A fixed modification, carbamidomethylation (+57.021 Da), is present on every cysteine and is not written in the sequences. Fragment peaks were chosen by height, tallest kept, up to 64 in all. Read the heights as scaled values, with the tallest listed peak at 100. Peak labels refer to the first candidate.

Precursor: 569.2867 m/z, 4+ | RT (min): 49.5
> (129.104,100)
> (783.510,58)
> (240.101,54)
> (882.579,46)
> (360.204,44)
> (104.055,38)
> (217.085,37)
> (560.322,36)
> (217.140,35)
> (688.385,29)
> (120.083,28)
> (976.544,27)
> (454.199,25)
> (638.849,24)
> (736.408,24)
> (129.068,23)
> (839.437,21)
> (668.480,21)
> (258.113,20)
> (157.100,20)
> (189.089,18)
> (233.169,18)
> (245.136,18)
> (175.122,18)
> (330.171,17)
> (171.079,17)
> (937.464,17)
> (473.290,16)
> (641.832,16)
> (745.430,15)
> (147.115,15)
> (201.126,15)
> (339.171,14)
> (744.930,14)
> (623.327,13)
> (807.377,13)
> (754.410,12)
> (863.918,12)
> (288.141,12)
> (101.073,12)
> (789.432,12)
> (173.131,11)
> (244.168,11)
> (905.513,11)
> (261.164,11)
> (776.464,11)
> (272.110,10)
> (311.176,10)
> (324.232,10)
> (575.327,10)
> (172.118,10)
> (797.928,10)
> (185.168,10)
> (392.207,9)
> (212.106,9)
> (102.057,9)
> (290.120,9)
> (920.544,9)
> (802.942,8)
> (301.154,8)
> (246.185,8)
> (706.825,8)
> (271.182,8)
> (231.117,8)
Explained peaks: {"a2": 129.104, "y3": 360.204, "imm M": 104.055, "y5": 560.322, "y6": 688.385, "imm F": 120.083, "b2": 157.100, "y1": 175.122, "y4": 473.290, "y13 2+": 807.377, "y14 2+": 863.918, "b3": 288.141, "imm Q": 101.073, "y7": 789.432, "internal MLF": 392.207}
Proposed peptide: GVMLFICHDHQFTQSLANR
Est. probability: 0.99
Mods: only the fixed ones
Error: +15.1 ppm
Share of listed intensity explained: 32%
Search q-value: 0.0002
Observed mass: 2273.118 Da
Stretches of unproven order: G1-V2, L4-F5, C7-F12, A17-N18
Probably mixed in: TDLVNSVAEATELSKK, charge 3, m/z 568.98; its peaks: y1 147.115, b2 217.085, b3 330.171, y7 776.464, y8 905.513, y9 976.544

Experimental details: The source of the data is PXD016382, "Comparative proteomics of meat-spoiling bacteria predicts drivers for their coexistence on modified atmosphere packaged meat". Recorded for this sample: material: bacterial cells; medium: meat simulation medium; time: exponential growth phase. enzyme=trypsin. For these measurements the instrument was Q Exactive HF-X and fragmentation was done by HCD.